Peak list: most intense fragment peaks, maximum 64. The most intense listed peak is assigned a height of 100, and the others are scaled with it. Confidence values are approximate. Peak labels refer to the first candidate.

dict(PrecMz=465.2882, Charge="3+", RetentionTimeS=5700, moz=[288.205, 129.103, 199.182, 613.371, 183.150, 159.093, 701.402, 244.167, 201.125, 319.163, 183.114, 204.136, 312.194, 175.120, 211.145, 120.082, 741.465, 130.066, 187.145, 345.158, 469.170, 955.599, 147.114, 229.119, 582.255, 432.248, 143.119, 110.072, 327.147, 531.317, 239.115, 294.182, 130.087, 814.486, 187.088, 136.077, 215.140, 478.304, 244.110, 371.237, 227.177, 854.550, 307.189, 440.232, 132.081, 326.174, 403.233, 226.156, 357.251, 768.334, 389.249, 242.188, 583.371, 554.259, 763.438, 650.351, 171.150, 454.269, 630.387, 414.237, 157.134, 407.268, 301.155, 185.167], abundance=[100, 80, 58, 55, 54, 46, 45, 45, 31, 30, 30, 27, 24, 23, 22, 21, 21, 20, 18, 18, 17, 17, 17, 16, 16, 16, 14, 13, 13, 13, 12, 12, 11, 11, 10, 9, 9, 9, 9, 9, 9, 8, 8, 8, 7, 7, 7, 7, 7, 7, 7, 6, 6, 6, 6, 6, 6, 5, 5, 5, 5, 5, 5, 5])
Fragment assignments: y1 (175.12), a2 (201.13), b2 (229.12), y2 (288.21), int. PIT-H2O (294.18), y5++ (307.19), int. PIT (312.19), b3 (326.17), y6++ (371.24), y10+++ (389.25), y3 (403.23), int. KPID (454.27), y8++ (478.30), y10++ (583.37), y5 (613.37), y6 (741.47), y7 (854.55), y8 (955.60)
Possible peptides: {"LDPITIKPIDIR": "99%"}
Modifications: none | Chemical formula: C64H112N16O18 | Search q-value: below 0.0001 | Taxon: Candida albicans | Observed mass: 1392.843 Da

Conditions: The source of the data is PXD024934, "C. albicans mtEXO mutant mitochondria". Biological source: Candida albicans. Experimental condition: material: isolated mitochondria; extract: FASP trypsin digest. The proteins underwent trypsin digestion. The spectra come from LTQ Orbitrap Elite, and fragmentation was by HCD.